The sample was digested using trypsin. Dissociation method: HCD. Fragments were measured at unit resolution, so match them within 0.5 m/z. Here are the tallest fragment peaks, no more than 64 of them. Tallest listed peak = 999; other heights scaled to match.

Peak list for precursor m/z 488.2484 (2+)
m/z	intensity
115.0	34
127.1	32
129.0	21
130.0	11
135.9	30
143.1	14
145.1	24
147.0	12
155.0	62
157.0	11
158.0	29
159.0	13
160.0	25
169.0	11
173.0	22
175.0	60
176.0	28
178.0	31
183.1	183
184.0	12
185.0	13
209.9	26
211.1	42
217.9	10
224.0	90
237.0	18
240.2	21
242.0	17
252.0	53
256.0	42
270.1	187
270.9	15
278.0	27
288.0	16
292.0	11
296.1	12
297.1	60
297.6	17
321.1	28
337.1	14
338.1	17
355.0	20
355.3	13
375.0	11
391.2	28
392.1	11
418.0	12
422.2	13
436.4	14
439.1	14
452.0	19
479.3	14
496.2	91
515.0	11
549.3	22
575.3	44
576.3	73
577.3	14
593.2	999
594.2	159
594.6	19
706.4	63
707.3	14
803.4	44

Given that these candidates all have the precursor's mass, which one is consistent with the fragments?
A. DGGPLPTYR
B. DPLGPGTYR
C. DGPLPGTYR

Choice C (DGPLPGTYR).

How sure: firm
Marked peaks: 135.9 is immonium Y | 145.1 is a2 | 155.0 is b2-H2O | 158.0 is y1-NH3 | 173.0 is b2 | 175.0 is y1 | 252.0 is b3-H2O | 270.1 is b3 | 297.1 is y5++ | 321.1 is y2-NH3 | 496.2 is y4 | 575.3 is y5-H2O | 576.3 is y5-NH3 | 577.3 is y5-NH3 isotope | 593.2 is y5 | 594.2 is y5 isotope | 706.4 is y6 | 707.3 is y6 isotope | 803.4 is y7